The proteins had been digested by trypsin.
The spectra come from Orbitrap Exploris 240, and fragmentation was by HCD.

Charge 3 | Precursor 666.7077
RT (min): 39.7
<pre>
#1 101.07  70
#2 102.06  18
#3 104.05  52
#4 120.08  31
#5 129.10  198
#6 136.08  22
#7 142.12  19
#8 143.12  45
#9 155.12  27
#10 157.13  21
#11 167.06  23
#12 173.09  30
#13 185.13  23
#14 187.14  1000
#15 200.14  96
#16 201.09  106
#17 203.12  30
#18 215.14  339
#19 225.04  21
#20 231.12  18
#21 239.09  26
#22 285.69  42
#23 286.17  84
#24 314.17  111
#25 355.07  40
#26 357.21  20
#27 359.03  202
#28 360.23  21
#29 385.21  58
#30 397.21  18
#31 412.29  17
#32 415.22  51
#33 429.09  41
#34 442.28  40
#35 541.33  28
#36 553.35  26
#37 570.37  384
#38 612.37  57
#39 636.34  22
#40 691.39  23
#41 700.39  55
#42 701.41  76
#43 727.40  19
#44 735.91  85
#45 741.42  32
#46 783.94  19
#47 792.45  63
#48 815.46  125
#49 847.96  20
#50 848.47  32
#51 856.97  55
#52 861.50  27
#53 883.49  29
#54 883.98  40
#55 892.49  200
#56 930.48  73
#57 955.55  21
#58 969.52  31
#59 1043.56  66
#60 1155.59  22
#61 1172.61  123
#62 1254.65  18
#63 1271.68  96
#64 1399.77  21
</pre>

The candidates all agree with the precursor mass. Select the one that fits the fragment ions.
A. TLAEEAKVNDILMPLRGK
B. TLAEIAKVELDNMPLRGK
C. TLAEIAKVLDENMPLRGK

B fits best.

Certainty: 0.99
Annotation:
102.06 → imm. E
104.05 → imm. M
129.10 → y1-H2O
157.13 → internal LA-CO
173.09 → internal AE-CO
185.13 → internal LA
187.14 → a2
200.14 → internal AK
201.09 → internal AE
215.14 → b2
285.69 → y5²⁺
286.17 → b3
314.17 → internal LAE
357.21 → internal KVE
360.23 → y3
385.21 → internal AEIA
397.21 → b4-H2O
412.29 → internal IAKV
415.22 → b4
553.35 → y5-NH3
570.37 → y5
636.34 → y11²⁺
691.39 → y12-H2O²⁺
700.39 → y12²⁺
701.41 → y6
727.40 → y13-NH3²⁺
735.91 → y13²⁺
783.94 → y14-NH3²⁺
792.45 → y14²⁺
815.46 → y7
847.96 → y15-H2O²⁺
848.47 → y15-NH3²⁺
856.97 → y15²⁺
883.49 → y16-H2O²⁺
883.98 → y16-NH3²⁺
892.49 → y16²⁺
930.48 → y8
955.55 → b9
1043.56 → y9
1155.59 → y10-NH3
1172.61 → y10
1254.65 → y11-NH3
1271.68 → y11
1399.77 → y12